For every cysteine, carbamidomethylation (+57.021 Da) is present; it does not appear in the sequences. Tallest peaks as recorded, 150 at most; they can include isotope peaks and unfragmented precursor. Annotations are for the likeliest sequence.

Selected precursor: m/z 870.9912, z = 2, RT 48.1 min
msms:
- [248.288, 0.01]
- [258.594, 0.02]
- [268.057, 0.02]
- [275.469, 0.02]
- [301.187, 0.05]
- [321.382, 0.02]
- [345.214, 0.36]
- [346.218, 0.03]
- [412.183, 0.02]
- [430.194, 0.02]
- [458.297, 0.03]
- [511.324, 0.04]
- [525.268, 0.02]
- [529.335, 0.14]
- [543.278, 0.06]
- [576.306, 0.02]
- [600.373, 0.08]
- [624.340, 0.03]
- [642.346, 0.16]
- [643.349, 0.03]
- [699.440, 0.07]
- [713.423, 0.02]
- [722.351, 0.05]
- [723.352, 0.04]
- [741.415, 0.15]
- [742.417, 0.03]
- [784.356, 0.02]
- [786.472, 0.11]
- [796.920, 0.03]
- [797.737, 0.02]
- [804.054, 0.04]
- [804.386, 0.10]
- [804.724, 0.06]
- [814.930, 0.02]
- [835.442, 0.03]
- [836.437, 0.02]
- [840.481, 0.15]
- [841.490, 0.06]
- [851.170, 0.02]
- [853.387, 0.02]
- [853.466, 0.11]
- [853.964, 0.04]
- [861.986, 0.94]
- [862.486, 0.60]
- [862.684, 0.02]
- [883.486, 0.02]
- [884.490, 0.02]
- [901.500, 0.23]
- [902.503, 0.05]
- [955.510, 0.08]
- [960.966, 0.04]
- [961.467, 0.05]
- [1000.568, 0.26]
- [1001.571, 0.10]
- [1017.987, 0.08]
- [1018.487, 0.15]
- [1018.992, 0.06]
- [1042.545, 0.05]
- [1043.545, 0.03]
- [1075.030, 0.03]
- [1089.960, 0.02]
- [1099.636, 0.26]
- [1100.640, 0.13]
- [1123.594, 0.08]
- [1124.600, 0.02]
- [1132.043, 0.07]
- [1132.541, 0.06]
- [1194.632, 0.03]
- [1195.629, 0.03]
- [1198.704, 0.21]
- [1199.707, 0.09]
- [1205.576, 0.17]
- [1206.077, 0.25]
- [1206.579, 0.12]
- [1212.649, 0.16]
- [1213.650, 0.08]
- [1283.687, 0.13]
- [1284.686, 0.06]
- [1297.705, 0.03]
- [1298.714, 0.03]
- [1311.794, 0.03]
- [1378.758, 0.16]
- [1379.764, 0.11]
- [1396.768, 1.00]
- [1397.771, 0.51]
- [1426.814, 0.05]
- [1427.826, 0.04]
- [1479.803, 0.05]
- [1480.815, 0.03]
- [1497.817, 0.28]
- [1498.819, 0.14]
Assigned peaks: y3 (345.214), y3 iso1 (346.218), b5-H2O (412.183), b5 (430.194), y4 (458.297), y5-H2O (511.324), b6-H2O (525.268), y5 (529.335), b6 (543.278), y6 (600.373), b7-H2O (624.340), b7 (642.346), b7 iso1 (643.349), y7 (699.440), a8 (713.423), b8 (741.415), b8 iso1 (742.417), y8 (786.472), b9 (840.481), b9 iso1 (841.490), p-H2O^2+ (861.986), p-H2O^2+ iso1 (862.486), y9-H2O (883.486), y9-H2O iso1 (884.490), y9 (901.500), y9 iso1 (902.503), b10 (955.510), y10 (1000.568), y10 iso1 (1001.571), b11 (1042.545), b11 iso1 (1043.545), y11 (1099.636), y11 iso1 (1100.640), b12-H2O (1123.594), b12-H2O iso1 (1124.600), b13-H2O (1194.632), b13-H2O iso1 (1195.629), y12 (1198.704), y12 iso1 (1199.707), b13 (1212.649), b13 iso1 (1213.650), b14 (1283.687), b14 iso1 (1284.686), y13 (1311.794), b15-H2O (1378.758), b15-H2O iso1 (1379.764), b15 (1396.768), b15 iso1 (1397.771), y14 (1426.814), y14 iso1 (1427.826), b16-H2O (1479.803), b16-H2O iso1 (1480.815), b16 (1497.817), b16 iso1 (1498.819)
Best candidate: SGAVDIVVVDSVAALTPK
Probability correct: 0.99
Modified residues: none; Elemental formula: C77H133N19O26; Precursor error: +0.5 ppm; Backbone bonds with an ion: 13 of 17; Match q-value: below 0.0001; Measured neutral mass: 1739.968 Da; Order taken from the database: S1-V4, P17-K18

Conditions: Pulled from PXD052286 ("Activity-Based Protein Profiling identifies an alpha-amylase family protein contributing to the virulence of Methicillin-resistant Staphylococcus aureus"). Organism of origin: Staphylococcus aureus. Recorded for this sample: strain: USA300 JE2; material: cells; medium: tryptic soy agar with 100 mM MgCl2; time: 24 h growth; extract: streptavidin enrichment of probe-labelled proteins. For digestion, trypsin was used. These are CID spectra acquired on LTQ Orbitrap.